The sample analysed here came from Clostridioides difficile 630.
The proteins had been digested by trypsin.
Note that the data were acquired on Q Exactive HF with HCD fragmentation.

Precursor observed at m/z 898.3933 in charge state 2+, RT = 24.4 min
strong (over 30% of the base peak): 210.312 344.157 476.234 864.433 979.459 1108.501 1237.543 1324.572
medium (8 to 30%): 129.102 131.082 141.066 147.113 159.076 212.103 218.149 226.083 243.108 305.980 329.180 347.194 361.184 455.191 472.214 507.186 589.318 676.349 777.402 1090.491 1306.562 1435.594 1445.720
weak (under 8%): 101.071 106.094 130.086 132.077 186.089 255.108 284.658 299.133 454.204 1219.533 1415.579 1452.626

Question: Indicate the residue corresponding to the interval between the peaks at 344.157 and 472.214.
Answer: The gap is 128.057, which matches glutamine (Q), residue mass 128.059.

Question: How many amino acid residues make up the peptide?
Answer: Its length is 17 residues.

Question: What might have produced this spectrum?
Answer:
* ASANQSEEDSTSLEEAK - 99%

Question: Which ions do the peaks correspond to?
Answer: immonium Q = 101.07; y1-H2O = 129.10; y1-NH3 = 130.09; a2 = 131.08; b2-H2O = 141.07; y1 = 147.11; b2 = 159.08; int. AN = 186.09; b3-H2O = 212.10; y2 = 218.15; int. NQ = 243.11; y3-H2O = 329.18; b4 = 344.16; y3 = 347.19; b5-H2O = 454.20; b5-NH3 = 455.19; b5 = 472.21; y4 = 476.23; y5 = 589.32; y6 = 676.35; y7 = 777.40; y8 = 864.43; y9 = 979.46; y10-H2O = 1090.49; y10 = 1108.50; y11-H2O = 1219.53; y11 = 1237.54; y12-H2O = 1306.56; y12 = 1324.57; y13-NH3 = 1435.59; y13 = 1452.63

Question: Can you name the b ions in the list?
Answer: b2, b4 and b5.

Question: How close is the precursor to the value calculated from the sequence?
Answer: m/z calculated: 898.3950. Resulting error: -1.9 ppm.